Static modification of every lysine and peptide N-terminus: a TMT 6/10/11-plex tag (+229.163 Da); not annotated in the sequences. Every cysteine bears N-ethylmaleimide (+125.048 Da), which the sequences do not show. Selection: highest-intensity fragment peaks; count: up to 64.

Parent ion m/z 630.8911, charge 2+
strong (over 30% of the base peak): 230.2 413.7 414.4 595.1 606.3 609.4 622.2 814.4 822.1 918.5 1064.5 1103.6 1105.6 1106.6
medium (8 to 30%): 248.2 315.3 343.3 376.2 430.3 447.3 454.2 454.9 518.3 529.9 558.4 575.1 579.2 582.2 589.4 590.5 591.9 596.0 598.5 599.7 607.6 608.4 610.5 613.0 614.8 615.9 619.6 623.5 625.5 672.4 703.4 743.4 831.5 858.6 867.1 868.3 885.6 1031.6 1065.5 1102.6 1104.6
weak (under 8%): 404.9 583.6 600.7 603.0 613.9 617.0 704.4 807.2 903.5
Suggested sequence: LSQNAAAK
ID confidence: near certain
Mass error: +5.8 ppm; Intensity explained: 33%; Cleavages seen: 7 of 7; Taxon: Mus musculus; Peptide ends: one end was not made by the enzyme; Stretches of unproven order: none
Fragment assignments: 315.3 is a1, 343.3 is b1, 376.2 is y1, 430.3 is b2, 447.3 is y2, 518.3 is y3, 558.4 is b3, 589.4 is y4, 622.2 is precursor-H2O++, 672.4 is b4, 703.4 is y5, 704.4 is y5 13C, 743.4 is b5, 814.4 is b6, 831.5 is y6, 885.6 is b7, 918.5 is y7

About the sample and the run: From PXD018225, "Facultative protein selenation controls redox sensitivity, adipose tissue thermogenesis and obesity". The sample material stems from Mus musculus. Protease used: trypsin. Recorded with CID fragmentation (instrument: LTQ Orbitrap Velos). Low-resolution MS/MS; allow 0.5 m/z on fragment masses.